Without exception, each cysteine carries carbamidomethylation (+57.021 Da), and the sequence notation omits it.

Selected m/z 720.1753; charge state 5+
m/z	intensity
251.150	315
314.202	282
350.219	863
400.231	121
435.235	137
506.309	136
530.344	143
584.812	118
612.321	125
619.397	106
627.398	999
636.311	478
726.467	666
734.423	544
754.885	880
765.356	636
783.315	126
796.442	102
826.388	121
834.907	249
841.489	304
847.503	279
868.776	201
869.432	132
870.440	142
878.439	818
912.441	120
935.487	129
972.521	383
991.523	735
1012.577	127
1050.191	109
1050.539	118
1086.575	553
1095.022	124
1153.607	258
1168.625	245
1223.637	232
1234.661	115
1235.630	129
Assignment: VHLVGIDIFTGKKYEDICPSTHNMDVPNIKR
Match confidence: 99%
Modified residues: only the fixed ones | Formula: C159H254N44O47S2 | Cleavages seen: 16 of 30 | Neutral mass: 3595.840 Da
Annotation:
- 251.15: HL internal
- 314.20: y5 2+
- 350.22: b3
- 506.31: b5
- 530.34: y4
- 612.32: y10 2+
- 619.40: b6
- 627.40: y5
- 726.47: y6
- 734.42: b7
- 754.89: y13 2+
- 826.39: y14-NH3 2+
- 834.91: y14 2+
- 841.49: y7
- 847.50: b8
- 972.52: y8
- 1050.19: y27 3+
- 1086.58: y9
- 1095.02: y18 2+
- 1223.64: y10

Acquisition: The sample material stems from Homo sapiens. Sample conditions: material: cultured colon cancer cells; method: Q Exactive LC-MS/MS. The peptides come from proteins digested with trypsin. Fragmentation | HCD.